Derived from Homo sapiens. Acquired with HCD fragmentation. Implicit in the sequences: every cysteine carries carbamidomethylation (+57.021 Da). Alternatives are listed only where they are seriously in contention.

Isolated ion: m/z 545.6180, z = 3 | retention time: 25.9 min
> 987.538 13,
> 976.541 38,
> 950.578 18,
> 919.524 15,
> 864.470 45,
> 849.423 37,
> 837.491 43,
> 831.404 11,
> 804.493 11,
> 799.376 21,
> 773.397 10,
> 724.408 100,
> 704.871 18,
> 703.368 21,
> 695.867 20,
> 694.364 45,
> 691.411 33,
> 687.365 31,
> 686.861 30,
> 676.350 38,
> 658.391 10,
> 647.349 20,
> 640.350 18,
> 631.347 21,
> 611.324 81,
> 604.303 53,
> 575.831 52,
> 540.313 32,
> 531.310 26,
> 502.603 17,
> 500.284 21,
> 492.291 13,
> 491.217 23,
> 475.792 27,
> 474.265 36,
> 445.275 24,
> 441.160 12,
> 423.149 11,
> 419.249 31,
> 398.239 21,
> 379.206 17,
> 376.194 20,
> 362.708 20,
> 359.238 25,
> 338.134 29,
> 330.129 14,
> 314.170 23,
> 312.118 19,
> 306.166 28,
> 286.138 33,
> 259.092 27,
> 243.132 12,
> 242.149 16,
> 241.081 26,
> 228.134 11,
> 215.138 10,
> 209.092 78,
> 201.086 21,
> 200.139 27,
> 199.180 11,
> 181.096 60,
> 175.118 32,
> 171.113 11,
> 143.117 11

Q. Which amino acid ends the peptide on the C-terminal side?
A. R (arginine).

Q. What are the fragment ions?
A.
ion	m/z
y1	175.12
int. EA	201.09
b2-18	209.09
int. EL-28	215.14
int. EE-18	241.08
int. EL	243.13
int. EE	259.09
y5^2	306.17
int. EEA-18	312.12
int. AEL	314.17
int. EEA	330.13
b3-18	338.13
y3	359.24
y6^2	362.71
y7^2	419.25
y4	474.27
y8^2	475.79
y13^3	502.60
y9-18^2	531.31
y9^2	540.31
y10^2	575.83
y5	611.32
y11-18^2	631.35
y11^2	640.35
y12-18^2	695.87
y12^2	704.87
y6	724.41
y7	837.49
y8	950.58

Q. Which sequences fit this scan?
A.
1. EPEEAELILHDALR, 99%